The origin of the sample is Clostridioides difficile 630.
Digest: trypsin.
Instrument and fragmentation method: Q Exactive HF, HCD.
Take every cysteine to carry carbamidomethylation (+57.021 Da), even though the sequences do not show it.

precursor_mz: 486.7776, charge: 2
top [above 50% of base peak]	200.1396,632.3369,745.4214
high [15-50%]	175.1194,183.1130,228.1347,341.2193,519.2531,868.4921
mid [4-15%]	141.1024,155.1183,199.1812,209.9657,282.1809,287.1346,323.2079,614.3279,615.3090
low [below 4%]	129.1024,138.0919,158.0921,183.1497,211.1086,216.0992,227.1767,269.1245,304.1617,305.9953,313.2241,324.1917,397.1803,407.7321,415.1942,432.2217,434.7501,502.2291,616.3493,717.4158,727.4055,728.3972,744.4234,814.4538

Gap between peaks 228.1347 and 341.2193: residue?
The two peaks differ by 113.0846; this matches leucine or isoleucine (L/I), residue mass 113.0841.

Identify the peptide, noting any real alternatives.
NLLLSQER
How sure: 0.99

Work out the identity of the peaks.
y1	175.1194
y2	304.1617
y3	432.2217
y4	519.2531
y5	632.3369
y6	745.4214
b2	228.1347
b3	341.2193
y1-NH3	158.0921
y2-NH3	287.1346
y3-NH3	415.1942
y4-NH3	502.2291
y5-H2O	614.3279
y5-NH3	615.3090
y6-H2O	727.4055
y6-NH3	728.3972
b2-NH3	211.1086
b3-H2O	323.2079
b3-NH3	324.1917
a2	200.1396
a3	313.2241
internal LL-CO	199.1812
internal SQ	216.0992
internal LL	227.1767